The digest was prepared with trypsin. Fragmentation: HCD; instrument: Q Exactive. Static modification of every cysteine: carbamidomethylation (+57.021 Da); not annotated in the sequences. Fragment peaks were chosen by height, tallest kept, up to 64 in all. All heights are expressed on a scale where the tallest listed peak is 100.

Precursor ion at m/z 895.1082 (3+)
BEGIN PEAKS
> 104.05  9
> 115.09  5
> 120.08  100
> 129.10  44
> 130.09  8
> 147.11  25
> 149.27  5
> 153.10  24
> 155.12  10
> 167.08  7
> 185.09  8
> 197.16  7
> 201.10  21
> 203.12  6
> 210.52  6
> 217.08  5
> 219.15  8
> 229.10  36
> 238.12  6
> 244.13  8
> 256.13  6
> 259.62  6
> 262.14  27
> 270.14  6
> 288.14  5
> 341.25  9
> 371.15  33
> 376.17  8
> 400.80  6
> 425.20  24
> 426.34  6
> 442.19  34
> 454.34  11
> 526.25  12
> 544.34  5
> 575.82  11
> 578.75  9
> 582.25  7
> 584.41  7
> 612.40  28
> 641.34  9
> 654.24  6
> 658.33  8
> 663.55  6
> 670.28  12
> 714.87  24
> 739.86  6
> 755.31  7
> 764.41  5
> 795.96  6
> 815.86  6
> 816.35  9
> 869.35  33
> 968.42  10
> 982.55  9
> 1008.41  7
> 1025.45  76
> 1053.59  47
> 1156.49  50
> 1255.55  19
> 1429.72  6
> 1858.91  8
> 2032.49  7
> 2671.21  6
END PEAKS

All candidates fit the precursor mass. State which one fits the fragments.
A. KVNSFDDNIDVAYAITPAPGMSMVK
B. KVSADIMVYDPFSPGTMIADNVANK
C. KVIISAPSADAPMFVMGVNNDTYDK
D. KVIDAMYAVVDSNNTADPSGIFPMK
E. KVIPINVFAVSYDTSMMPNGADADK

Answer: C
How many b and y ions does each candidate match? 1 for A, 1 for B, 21 for C, 3 for D and 3 for E.

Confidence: almost certain
Fragment ions: imm(M) (104.05); imm(F) (120.08); y1-18 (129.10); y1-17 (130.09); y1 (147.11); int PS-18 (167.08); int PS (185.09); int PM-28 (201.10); int DT (217.08); int PM (229.10); int SAP-18 (238.12); y2-18 (244.13); int SAP (256.13); y2 (262.14); int VMG (288.14); b3 (341.25); int PSAD (371.15); int PMF (376.17); y3 (425.20); a4 (426.34); int PSADA (442.19); b4 (454.34); y4 (526.25); b12^2 (575.82); y10^2 (578.75); a6 (584.41); b6 (612.40); b13^2 (641.34); b14^2 (714.87); y6 (755.31); b15^2 (764.41); y14^2 (815.86); y7 (869.35); y8 (968.42); b10 (982.55); y9-17 (1008.41); y9 (1025.45); b11 (1053.59); y10 (1156.49); y11 (1255.55)